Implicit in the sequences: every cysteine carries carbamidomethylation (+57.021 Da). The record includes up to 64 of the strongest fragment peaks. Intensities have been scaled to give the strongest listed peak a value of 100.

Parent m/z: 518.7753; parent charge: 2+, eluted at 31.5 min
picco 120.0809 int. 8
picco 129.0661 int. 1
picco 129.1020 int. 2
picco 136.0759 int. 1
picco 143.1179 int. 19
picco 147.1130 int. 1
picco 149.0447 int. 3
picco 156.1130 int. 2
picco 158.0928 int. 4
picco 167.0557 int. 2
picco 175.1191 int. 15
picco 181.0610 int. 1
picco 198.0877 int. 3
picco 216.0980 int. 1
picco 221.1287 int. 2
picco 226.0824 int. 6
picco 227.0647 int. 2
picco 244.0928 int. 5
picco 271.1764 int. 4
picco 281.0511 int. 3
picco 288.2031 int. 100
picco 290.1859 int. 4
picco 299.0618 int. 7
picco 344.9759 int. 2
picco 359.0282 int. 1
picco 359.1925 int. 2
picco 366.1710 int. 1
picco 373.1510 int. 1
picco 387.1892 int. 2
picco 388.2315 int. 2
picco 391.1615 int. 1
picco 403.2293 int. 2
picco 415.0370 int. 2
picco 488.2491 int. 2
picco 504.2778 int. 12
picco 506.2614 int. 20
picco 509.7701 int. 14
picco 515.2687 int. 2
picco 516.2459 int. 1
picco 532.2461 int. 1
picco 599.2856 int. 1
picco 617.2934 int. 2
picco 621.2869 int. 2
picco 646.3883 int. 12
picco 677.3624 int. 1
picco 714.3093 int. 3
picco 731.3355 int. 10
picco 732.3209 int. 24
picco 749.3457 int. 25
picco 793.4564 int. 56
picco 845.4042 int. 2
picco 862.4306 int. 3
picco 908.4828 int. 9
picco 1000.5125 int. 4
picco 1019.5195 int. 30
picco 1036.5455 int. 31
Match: QEFKTDLR (very strong, 99%)
Modifications: none | Formula: C45H73N13O15 | Calculated mass: 1035.5349 Da | Error: +1.1 ppm | Share of listed intensity explained: 59% | Cleavages seen: 5 of 7 | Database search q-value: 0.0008 | Source protein: Histone H3-7 (H3-7, Q5TEC6) | Order not shown by the fragments: E2-K4
Peaks accounted for: 288.2031 y2+; 1036.5455 precursor+; 749.3457 b6+; 732.3209 b6-NH3+; 506.2614 internal-EFKT; 175.1191 y1+; 509.7701 precursor-H2O++; 504.2778 y4+; 731.3355 b6-H2O+; 908.4828 y7+; 120.0809 immonium F; 271.1764 y2-NH3+; 158.0928 y1-NH3+; 862.4306 b7+; 845.4042 b7-NH3+; 403.2293 y3+; 617.2934 b5-NH3+; 516.2459 b4-NH3+; 366.1710 b6-H2O++

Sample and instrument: This sample is of Homo sapiens origin. The study compares the glomerular proteome of two forms of C3 glomerulopathy, dense deposit disease and C3 glomerulonephritis, to explain why deposits appear dense only in dense deposit disease. Glomeruli were laser-microdissected from kidney biopsies of patient cases and controls and analysed by label-free LC-MS/MS. Experimental condition: material: laser-microdissected glomeruli (FFPE kidney biopsy). Protease for the digest: trypsin.